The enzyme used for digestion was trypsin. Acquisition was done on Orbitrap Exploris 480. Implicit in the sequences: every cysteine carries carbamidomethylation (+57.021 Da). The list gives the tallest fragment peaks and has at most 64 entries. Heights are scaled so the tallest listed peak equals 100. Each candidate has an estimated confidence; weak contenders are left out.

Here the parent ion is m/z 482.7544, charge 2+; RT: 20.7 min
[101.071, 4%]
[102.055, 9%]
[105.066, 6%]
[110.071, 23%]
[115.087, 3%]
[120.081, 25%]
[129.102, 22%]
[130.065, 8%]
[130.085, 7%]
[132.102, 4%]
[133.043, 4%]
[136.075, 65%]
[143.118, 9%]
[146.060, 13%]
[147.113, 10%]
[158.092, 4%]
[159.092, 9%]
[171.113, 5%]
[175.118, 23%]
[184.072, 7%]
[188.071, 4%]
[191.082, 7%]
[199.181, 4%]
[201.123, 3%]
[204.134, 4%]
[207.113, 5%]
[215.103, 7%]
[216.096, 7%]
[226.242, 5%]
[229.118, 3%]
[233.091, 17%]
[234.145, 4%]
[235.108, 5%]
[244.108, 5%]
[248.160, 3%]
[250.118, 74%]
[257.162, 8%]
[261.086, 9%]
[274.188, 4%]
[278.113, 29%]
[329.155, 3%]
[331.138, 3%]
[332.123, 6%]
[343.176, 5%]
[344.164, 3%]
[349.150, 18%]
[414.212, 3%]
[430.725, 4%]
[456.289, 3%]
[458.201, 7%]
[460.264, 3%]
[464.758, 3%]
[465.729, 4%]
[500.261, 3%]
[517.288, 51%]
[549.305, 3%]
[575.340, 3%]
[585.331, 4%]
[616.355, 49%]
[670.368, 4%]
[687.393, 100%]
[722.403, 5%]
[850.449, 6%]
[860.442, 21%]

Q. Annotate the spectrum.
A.
y1 +R: 175.118
y2 +V: 274.188
y3 +W: 460.264
y4 +G: 517.288
y5 +V: 616.355
y6 +A: 687.393
y7 +Y: 850.449
b2 +NY: 278.113
b3 +A: 349.150
y1-NH3: 158.092
y2-NH3: 257.162
y4-NH3: 500.261
y6-NH3: 670.368
b2-NH3: 261.086
b3-H2O: 331.138
b3-NH3: 332.123
a2: 250.118
internal AV-CO: 143.118
internal AV: 171.113
internal YA-CO: 207.113
internal YA: 235.108
internal GW: 244.108
internal VGW: 343.176
internal AVGW: 414.212
immonium Y: 136.075
immonium W: 159.092

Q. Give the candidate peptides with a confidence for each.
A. NYAVGWVR
Chance of being right: 0.99

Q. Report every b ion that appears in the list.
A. b2 and b3.

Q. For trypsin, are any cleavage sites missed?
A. No missed cleavages.